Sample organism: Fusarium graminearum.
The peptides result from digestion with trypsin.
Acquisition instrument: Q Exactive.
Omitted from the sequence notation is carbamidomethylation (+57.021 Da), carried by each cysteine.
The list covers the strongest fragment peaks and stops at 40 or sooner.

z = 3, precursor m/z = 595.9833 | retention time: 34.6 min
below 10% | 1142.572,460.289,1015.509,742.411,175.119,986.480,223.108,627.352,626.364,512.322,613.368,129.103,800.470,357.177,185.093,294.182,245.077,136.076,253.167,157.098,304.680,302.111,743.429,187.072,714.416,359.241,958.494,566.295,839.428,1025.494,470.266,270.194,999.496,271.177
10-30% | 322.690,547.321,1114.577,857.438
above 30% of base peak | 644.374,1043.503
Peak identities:
| m/z | ion |
|---|---|
| 175.119 | y1 +R |
| 359.241 | y3 +AI |
| 460.289 | y4 +T |
| 547.321 | y5 +S |
| 644.374 | y6 +P |
| 322.690 | y6 2+ |
| 800.470 | y8 +GV |
| 270.194 | b2 +IR |
| 512.322 | b4 +LE |
| 613.368 | b5 +T |
| 742.411 | b6 +E |
| 857.438 | b7 +D |
| 986.480 | b8 +E |
| 1043.503 | b9 +G |
| 1142.572 | b10 +V |
| 271.177 | y2-NH3 |
| 626.364 | y6-H2O |
| 627.352 | y6-NH3 |
| 253.167 | b2-NH3 |
| 839.428 | b7-H2O |
| 1025.494 | b9-H2O |
| 714.416 | a6 |
| 1015.509 | a9 |
| 1114.577 | a10 |
| 129.103 | int GV-CO |
| 157.098 | int GV |
| 185.093 | int PS |
| 187.072 | int EG |
| 245.077 | int ED |
| 357.177 | int PSTA |
Plausible peptides:
* IRLETEDEGVPSTAIR (confidence 99%)
Theoretical neutral mass: 1784.9268 Da | Precursor error: +0.7 ppm | Intensity explained: 93% | Backbone bonds with an ion: 12 of 15 | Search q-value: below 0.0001 | Protein match: Cyclin-dependent kinase 1 (FUG_LOCUS397463, A0A4U9ERW7) | Order taken from the database: I1-R2, L3-E4, A14-I15